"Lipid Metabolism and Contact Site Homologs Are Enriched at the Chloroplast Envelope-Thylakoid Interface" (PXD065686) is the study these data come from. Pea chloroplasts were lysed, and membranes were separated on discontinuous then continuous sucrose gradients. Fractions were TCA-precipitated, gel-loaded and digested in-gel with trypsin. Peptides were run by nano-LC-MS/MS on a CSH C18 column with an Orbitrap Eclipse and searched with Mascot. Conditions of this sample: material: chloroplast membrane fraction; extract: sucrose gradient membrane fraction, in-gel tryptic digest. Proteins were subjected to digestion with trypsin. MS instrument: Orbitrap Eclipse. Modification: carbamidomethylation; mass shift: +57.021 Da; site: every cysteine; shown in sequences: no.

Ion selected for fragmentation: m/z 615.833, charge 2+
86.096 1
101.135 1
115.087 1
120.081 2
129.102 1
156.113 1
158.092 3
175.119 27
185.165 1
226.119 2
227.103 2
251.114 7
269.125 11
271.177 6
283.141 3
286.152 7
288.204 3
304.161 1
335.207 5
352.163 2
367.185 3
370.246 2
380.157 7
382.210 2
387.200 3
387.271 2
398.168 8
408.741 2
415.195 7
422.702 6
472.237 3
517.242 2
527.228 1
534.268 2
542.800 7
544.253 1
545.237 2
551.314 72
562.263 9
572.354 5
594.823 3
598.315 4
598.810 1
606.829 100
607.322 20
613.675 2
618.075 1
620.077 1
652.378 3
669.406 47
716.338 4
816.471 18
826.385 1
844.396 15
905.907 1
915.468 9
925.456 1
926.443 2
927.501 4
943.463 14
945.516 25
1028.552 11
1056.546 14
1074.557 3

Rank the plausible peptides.
EREFPGQVLR
Estimated confidence: 99%
Alternatives: none in contention

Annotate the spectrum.
86.096 (imm L/I) | 120.081 (imm F) | 158.092 (y1-NH3) | 175.119 (y1) | 269.125 (b2-NH3) | 271.177 (y2-NH3) | 283.141 (int. PGQ) | 286.152 (b2) | 288.204 (y2) | 335.207 (y6²⁺) | 370.246 (y3-NH3) | 382.210 (int. PGQV) | 387.200 (a3) | 387.271 (y3) | 398.168 (b3-NH3) | 408.741 (y7²⁺) | 415.195 (b3) | 422.702 (b7²⁺) | 472.237 (b8²⁺) | 534.268 (a4) | 542.800 (y9-NH3²⁺) | 544.253 (b4-H2O) | 545.237 (b4-NH3) | 551.314 (y9²⁺) | 562.263 (b4) | 572.354 (y5) | 606.829 (precursor-H2O²⁺) | 607.322 (precursor-NH3²⁺) | 652.378 (y6-NH3) | 669.406 (y6) | 716.338 (b6) | 816.471 (y7) | 826.385 (b7-H2O) | 844.396 (b7) | 915.468 (a8) | 925.456 (b8-H2O) | 926.443 (b8-NH3) | 927.501 (y8-H2O) | 943.463 (b8) | 945.516 (y8) | 1028.552 (a9) | 1056.546 (b9)

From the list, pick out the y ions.
y1, y2, y3, y5, y6, y7, y8 and y9.

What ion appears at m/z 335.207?
You are looking at y6²⁺ at m/z 335.207, which corresponds to the last 6 residues (PGQVLR), charge 2+.

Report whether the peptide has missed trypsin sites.
Number missed: 1, directly after R2.